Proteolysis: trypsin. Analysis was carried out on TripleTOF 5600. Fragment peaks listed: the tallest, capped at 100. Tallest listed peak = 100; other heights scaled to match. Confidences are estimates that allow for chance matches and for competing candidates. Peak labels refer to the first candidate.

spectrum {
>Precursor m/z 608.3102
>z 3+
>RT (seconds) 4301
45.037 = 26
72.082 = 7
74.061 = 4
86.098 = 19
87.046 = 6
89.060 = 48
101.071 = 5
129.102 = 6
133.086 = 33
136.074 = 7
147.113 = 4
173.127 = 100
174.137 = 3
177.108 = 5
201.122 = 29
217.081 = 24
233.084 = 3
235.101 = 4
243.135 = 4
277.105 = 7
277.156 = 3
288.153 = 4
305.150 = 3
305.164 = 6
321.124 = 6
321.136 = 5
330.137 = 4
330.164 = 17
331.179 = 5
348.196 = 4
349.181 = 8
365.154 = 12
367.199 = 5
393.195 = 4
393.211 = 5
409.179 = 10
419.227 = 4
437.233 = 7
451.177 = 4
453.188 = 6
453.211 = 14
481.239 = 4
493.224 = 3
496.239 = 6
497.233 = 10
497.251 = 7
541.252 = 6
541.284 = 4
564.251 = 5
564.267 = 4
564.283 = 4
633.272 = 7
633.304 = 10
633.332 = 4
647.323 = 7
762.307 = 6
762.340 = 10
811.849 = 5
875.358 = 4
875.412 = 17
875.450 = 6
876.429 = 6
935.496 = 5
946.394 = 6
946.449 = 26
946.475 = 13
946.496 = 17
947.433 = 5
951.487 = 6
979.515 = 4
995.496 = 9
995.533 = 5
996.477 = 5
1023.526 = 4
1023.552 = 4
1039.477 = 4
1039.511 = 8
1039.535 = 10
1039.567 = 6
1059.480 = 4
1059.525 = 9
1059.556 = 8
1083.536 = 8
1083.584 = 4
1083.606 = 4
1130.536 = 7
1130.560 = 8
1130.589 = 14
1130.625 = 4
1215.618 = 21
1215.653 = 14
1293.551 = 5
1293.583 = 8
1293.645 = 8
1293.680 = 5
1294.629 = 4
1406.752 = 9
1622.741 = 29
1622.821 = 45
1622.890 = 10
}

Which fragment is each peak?
173.13 = a2; 1622.82 = y14; 201.12 = b2; 86.10 = immonium L/I; 330.16 = int SEI; 875.41 = y7; 1130.59 = y10; 946.48 = y8; 633.30 = y5; 762.34 = y6; 1406.75 = y12; 1293.65 = y11; 1059.56 = y9; 136.07 = immonium Y; 647.32 = y11(2+); 72.08 = immonium V; 876.43 = y7+i; 129.10 = y1-H2O; 496.24 = y4; 367.20 = y3; 419.23 = int YALA; 74.06 = y1(2+); 147.11 = y1; 1294.63 = y11+i; 288.15 = b3; 348.20 = int IYA; 493.22 = int SEIY

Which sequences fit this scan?
#1 TVSEIYALALEHEGYK: 99%